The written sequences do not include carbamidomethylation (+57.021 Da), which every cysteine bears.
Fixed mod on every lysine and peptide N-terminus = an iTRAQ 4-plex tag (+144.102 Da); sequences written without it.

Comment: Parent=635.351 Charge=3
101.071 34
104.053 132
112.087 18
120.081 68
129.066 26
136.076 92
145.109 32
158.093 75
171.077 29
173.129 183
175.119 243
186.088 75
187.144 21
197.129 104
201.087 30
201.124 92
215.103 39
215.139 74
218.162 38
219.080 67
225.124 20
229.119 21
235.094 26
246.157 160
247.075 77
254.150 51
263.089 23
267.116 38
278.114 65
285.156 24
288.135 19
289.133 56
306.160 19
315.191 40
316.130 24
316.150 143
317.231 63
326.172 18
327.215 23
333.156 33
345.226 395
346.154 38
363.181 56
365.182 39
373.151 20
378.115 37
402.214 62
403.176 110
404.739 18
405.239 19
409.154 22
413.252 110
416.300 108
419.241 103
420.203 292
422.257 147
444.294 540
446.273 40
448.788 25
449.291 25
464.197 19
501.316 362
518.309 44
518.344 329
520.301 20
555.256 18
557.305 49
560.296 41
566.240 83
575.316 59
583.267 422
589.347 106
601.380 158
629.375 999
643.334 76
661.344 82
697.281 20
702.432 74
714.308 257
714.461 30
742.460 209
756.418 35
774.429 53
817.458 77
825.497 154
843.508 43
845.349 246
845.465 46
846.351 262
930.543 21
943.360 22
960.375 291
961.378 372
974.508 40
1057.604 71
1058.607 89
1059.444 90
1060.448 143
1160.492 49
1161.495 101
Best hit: WTQTLAELDLAVPFR
Confidence in the match: probable
PTMs: only the fixed ones; Theoretical neutral mass: 1903.0325 Da; Share of listed intensity explained: 13%; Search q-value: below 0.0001; Protein match: Nuclear migration protein nudC (Nudc, O35685); Location: 175-189; Species: Mus musculus
Assignments: 101.07: imm Q; 112.09: imm R-NH3; 120.08: imm F; 145.11: tag ion; 158.09: y1-NH3; 175.12: y1; 402.21: y3-NH3; 419.24: y3; 518.31: y4; 557.31: y10-NH3^2; 560.30: b3; 589.35: y5; 643.33: b4-H2O; 661.34: b4; 702.43: y6; 756.42: b5-H2O; 774.43: b5; 817.46: y7; 845.47: b6; 930.54: y8; 974.51: b7

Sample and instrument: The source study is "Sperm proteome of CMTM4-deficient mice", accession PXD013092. The biological source of the sample is Mus musculus. The digesting enzyme was trypsin. Acquisition was done on Q Exactive.